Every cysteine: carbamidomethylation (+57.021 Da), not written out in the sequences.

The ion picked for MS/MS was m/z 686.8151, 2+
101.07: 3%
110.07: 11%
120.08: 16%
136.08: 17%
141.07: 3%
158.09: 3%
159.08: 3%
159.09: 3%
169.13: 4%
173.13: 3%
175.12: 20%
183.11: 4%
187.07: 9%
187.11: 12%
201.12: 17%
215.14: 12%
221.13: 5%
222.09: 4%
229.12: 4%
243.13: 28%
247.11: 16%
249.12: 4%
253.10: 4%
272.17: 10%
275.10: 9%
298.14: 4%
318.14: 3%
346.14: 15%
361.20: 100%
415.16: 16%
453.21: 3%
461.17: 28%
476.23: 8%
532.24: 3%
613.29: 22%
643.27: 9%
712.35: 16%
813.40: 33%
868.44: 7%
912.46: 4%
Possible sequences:
* [Gln->pyro-Glu]-QYADVTVHDWR 0.99
Calculated mass: 1371.6208 Da
Error: -3.7 ppm
Explained intensity: 73%
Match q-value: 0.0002
From protein: Uncharacterized protein (SMACR_06903, A0A8S8ZXC5)
Location: 495-505
Organism: Sordaria macrospora
Observed mass: 1371.616 Da
Order taken from the database: Q1-Y2
Interpreted peaks: y2 at 361.20 | y6 at 813.40 | b4 at 461.17 | y4 at 613.29 | y1 at 175.12 | imm Y at 136.08 | int(VT) at 201.12 | a2 at 247.11 | y5 at 712.35 | b3 at 346.14 | imm H at 110.07 | int(AD) at 187.07 | b6-H2O at 643.27 | b2 at 275.10 | y3 at 476.23 | int(HD) at 253.10 | int(VT-H2O) at 183.11 | y7 at 912.46 | int(AD-CO) at 159.08 | imm W at 159.09 | y1-NH3 at 158.09 | a3 at 318.14 | imm Q at 101.07 | int(TVHD) at 453.21 | int(VT-CO) at 173.13

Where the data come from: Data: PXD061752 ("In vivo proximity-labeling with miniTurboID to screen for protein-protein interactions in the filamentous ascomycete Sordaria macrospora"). Organism: Sordaria macrospora. Recorded for this sample: material: mycelium, biotin affinity-enriched proteins; medium: Biomalt maize medium. The peptides come from proteins digested with trypsin. Spectrometer: Q Exactive HF. The software merged each recognised isotope cluster into one peak at charge 1.